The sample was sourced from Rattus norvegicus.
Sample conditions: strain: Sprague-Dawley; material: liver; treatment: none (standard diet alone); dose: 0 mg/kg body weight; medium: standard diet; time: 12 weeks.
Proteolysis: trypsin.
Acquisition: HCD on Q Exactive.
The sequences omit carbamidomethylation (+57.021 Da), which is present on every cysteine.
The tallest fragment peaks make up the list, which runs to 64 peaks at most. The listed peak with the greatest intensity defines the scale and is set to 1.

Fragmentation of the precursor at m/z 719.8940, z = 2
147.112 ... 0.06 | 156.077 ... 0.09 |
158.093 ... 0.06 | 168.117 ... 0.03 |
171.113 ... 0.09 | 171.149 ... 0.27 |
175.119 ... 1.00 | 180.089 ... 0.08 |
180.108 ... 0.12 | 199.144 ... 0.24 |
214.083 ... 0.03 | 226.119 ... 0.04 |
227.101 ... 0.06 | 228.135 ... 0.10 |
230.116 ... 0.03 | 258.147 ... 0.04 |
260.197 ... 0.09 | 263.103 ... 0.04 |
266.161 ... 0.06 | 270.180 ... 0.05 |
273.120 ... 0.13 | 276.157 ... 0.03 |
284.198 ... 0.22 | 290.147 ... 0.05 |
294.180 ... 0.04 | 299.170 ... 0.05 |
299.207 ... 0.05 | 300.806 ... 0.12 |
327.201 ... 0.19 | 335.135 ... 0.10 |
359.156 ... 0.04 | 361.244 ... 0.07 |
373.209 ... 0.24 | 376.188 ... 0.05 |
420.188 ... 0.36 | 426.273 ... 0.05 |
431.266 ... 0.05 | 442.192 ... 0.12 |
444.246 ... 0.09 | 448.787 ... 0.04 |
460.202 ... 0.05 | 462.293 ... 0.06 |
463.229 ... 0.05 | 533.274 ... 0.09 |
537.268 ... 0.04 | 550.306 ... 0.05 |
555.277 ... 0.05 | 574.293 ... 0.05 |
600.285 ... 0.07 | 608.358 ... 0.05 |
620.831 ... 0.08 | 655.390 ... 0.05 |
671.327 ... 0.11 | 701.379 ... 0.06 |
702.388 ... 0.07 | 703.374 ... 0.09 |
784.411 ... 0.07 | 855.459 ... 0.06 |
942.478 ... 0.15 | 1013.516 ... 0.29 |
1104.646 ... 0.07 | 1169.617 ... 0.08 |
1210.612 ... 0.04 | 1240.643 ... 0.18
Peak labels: 171.149 a2 | 199.144 b2 | 228.135 internal-VAG | 230.116 internal-ASA | 258.147 internal-VAS | 270.180 b3 | 299.170 internal-AGVA | 299.207 a4 | 327.201 b4 | 335.135 y2 | 426.273 b5 | 463.229 y3 | 600.285 y4 | 620.831 y12++ | 655.390 b8 | 671.327 y5 | 784.411 y6 | 855.459 y7 | 942.478 y8 | 1013.516 y9 | 1104.646 b12 | 1169.617 y11 | 1240.643 y12
Candidate sequences:
1. VVAGVASALAHKYH(ox) (very low)
Observed mass: 1437.773 Da